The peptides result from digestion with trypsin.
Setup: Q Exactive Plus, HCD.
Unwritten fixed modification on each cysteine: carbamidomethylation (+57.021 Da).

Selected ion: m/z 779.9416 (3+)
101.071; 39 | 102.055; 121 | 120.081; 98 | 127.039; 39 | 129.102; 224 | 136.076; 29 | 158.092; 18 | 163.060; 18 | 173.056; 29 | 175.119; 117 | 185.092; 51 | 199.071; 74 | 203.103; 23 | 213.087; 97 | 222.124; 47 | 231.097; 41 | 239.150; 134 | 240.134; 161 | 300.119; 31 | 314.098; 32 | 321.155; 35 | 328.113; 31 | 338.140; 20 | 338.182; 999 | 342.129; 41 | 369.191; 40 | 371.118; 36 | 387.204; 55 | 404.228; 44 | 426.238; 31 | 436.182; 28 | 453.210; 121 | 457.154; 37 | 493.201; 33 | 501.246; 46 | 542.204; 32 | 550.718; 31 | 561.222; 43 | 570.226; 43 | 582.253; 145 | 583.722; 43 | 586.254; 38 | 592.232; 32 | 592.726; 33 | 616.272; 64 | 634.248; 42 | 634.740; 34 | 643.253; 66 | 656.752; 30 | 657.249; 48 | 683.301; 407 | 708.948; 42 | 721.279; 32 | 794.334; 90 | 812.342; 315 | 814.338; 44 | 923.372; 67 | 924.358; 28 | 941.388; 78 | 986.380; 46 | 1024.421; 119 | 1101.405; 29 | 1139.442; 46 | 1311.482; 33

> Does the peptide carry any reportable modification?
Yes. Present: phosphorylation on S6 and phosphorylation on T11.

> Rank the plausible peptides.
QKFNDS[+79.9663]EGDDT[+79.9663]EETEDYR
Assignment confidence: near certain, 99%
Close rivals: none

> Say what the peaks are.
101.071	a_1+
102.055	imm(E)
120.081	b_2-H2O++
136.076	imm(Y)
158.092	y_1-NH3+
173.056	int. GD
175.119	y_1+
203.103	int. ET-CO
213.087	int. ET-H2O
231.097	int. ET
239.150	b_2-H2O+
240.134	b_2-NH3+
321.155	y_2-NH3+
338.182	y_2+
387.204	b_3-NH3+
404.228	b_3+
436.182	y_3-NH3+
453.210	y_3+
501.246	b_4-NH3+
570.226	y_9-H3PO4++
582.253	y_4+
616.272	b_5-NH3+
683.301	y_5+
794.334	y_6-H2O+
812.342	y_6+
923.372	y_7-H2O+
924.358	y_7-NH3+
941.388	y_7+
1024.421	y_8-H3PO4+
1139.442	y_9-H3PO4+

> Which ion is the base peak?
Ion: y_2+. m/z: 338.182. Corresponds to the last 2 residues (YR), charge 1+.

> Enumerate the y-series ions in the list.
y1, y2, y3, y4, y5, y6 and y7.